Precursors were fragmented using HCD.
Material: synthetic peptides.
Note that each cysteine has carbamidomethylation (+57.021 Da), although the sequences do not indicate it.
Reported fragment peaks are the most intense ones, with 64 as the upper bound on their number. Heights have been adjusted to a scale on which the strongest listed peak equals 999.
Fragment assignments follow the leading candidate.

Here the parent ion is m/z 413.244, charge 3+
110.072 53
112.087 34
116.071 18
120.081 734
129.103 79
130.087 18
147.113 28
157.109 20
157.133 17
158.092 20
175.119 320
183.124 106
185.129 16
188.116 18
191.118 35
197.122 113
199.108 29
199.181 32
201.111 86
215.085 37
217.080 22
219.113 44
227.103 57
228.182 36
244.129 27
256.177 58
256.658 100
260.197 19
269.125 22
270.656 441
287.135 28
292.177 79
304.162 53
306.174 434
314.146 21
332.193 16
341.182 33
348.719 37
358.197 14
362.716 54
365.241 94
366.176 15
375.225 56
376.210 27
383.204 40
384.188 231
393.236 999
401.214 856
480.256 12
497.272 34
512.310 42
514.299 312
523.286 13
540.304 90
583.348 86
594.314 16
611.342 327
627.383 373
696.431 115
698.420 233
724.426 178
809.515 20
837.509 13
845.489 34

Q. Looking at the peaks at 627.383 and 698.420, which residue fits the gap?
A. Subtraction gives 71.037, which matches the residue mass of alanine (A) (71.037).

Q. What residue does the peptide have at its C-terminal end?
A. R = arginine.

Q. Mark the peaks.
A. 175.12 y1, 304.16 y2, 401.21 y3, 201.11 y3²⁺, 514.30 y4, 627.38 y5, 698.42 y6, 845.49 y7, 256.18 b2, 393.24 b3, 197.12 b3²⁺, 540.30 b4, 270.66 b4²⁺, 611.34 b5, 306.17 b5²⁺, 724.43 b6, 362.72 b6²⁺, 837.51 b7, 157.11 y1-H2O, 158.09 y1-NH3, 287.14 y2-NH3, 383.20 y3-H2O, 384.19 y3-NH3, 497.27 y4-NH3, 120.08 b2-NH3²⁺, 375.23 b3-H2O, 376.21 b3-NH3, 188.12 b3-H2O²⁺, 594.31 b5-NH3, 228.18 a2, 365.24 a3, 512.31 a4, 583.35 a5, 696.43 a6, 809.52 a7, 157.13 internal AL-CO, 185.13 internal AL, 191.12 internal FA-CO, 199.11 internal PE-CO, 219.11 internal FA, 227.10 internal PE, 110.07 imm(H), 112.09 imm(R-NH3)

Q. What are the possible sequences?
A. RVHFALLPER
P(correct): 0.99
Alternative assignments: n/a

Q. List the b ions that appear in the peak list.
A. b2, b3, b4, b5, b6 and b7.